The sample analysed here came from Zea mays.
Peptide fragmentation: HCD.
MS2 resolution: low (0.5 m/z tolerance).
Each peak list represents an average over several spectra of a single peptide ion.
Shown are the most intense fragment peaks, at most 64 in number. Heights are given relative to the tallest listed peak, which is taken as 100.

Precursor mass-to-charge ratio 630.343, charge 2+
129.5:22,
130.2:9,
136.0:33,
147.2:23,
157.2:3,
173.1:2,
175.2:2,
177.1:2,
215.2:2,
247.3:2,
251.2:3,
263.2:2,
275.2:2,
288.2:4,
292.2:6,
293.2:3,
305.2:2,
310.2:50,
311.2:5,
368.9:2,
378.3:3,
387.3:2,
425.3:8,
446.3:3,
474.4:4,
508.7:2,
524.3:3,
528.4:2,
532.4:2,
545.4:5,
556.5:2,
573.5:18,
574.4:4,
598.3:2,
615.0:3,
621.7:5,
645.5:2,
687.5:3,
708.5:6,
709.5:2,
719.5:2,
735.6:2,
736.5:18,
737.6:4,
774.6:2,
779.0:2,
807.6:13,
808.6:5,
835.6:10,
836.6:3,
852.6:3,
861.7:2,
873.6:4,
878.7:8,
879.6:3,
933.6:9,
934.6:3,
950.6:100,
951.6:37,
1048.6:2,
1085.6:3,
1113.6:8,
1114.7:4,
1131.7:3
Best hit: RFGIVYVDYK - firm, 99%
PTMs: none | Chemical formula: C61H90N14O15 | Bond coverage: 6 of 9
Ions assigned: 136.0 = Imm-Y, 147.2 = y1, 292.2 = y2-H2O, 310.2 = y2, 425.3 = y3, 446.3 = a4, 474.4 = b4, 524.3 = y4, 545.4 = a5, 556.5 = b5-NH3, 573.5 = b5, 574.4 = b5 iso1, 687.5 = y5, 708.5 = a6, 719.5 = b6-NH3, 736.5 = b6, 737.6 = b6 iso1, 807.6 = a7, 835.6 = b7, 836.6 = b7 iso1, 933.6 = b8-NH3, 934.6 = b8-NH3 iso1, 950.6 = b8, 951.6 = b8 iso1, 1085.6 = y9-H2O, 1113.6 = b9, 1114.7 = b9 iso1